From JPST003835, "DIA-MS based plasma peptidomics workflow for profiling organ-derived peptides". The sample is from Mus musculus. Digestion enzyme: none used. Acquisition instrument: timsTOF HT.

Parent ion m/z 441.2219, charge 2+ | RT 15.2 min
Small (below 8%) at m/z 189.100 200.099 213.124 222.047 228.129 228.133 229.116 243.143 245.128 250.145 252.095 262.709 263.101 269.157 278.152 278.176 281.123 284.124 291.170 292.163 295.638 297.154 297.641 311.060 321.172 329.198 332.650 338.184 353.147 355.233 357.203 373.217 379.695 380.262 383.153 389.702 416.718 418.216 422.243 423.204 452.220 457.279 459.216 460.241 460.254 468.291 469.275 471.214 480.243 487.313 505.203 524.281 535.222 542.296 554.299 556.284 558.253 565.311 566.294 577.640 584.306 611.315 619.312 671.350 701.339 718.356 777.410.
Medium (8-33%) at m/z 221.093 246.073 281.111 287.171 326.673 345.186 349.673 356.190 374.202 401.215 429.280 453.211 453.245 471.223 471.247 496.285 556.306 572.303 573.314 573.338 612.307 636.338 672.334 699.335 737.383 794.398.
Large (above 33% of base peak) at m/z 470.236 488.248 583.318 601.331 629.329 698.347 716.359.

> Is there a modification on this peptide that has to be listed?
None to report.

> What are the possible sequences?
SGTKNLDF [very strong, 99%]

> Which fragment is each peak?
| m/z | ion |
|---|---|
| 281.111 | y2 |
| 636.338 | y5 |
| 737.383 | y6 |
| 794.398 | y7 |
| 374.202 | b4 |
| 488.248 | b5 |
| 601.331 | b6 |
| 716.359 | b7 |
| 263.101 | y2-18 |
| 619.312 | y5-17 |
| 356.190 | b4-18 |
| 470.236 | b5-18 |
| 471.223 | b5-17 |
| 583.318 | b6-18 |
| 584.306 | b6-17 |
| 292.163 | b6-18^2 |
| 698.347 | b7-18 |
| 699.335 | b7-17 |
| 349.673 | b7-18^2 |
| 460.254 | a5 |
| 573.338 | a6 |
| 228.133 | int NL |
| 287.171 | int GTK |
| 401.215 | int GTKN |
| 457.279 | int TKNL |